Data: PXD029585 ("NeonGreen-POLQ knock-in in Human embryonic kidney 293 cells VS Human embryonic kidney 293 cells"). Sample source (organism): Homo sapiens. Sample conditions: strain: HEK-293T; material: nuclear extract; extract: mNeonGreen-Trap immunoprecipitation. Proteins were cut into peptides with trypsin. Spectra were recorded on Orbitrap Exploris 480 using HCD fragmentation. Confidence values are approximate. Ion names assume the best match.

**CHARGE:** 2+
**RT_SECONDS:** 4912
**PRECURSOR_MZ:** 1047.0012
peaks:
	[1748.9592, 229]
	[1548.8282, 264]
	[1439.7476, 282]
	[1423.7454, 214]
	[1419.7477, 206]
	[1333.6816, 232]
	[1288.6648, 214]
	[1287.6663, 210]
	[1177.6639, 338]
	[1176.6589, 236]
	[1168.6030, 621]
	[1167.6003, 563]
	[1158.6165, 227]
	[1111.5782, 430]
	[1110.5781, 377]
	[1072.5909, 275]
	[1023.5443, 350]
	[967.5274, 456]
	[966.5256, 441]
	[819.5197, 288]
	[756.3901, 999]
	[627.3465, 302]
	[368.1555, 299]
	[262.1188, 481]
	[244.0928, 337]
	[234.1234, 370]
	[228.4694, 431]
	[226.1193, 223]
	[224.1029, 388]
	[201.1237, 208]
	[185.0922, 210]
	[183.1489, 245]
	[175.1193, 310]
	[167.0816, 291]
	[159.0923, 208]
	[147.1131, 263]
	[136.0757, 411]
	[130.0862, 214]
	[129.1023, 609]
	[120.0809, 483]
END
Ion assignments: y2 368.1555, y11 1439.7476, b2 262.1188, a2 234.1234, immonium F 120.0809, immonium Y 136.0757, immonium W 159.0923
Shortlist:
  NFNYDPQLIQHQNLYW - 0.60